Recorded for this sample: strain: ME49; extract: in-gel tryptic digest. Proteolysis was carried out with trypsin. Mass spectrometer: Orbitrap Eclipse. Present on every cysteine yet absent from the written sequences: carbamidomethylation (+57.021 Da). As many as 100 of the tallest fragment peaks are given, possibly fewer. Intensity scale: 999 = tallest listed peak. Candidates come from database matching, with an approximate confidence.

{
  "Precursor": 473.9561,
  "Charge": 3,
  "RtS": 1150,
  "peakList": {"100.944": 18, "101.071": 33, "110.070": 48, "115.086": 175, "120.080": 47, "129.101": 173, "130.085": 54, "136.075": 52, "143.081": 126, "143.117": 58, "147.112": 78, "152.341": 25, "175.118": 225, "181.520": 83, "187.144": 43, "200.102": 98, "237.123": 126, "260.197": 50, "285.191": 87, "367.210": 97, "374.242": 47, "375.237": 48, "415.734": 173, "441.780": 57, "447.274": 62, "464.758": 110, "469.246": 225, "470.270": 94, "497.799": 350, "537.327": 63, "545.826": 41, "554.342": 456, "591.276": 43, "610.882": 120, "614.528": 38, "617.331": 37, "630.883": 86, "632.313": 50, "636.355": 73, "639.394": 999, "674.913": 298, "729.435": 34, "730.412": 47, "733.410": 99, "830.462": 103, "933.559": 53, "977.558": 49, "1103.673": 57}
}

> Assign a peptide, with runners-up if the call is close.
AAGLITSLRPHKR
Probability correct: 99%
Next best: none

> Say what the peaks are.
H immonium: 110.07
a2: 115.09
b2: 143.08
y1: 175.12
b3: 200.10
y7++: 447.27
y8++: 497.80
y4: 537.33
y9-NH3++: 545.83
y9++: 554.34
y10++: 610.88
y11-NH3++: 630.88
y11++: 639.39
y12++: 674.91
y8-NH3: 977.56

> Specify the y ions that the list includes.
y1, y4, y7, y8, y9, y10, y11 and y12.

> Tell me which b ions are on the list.
b2 and b3.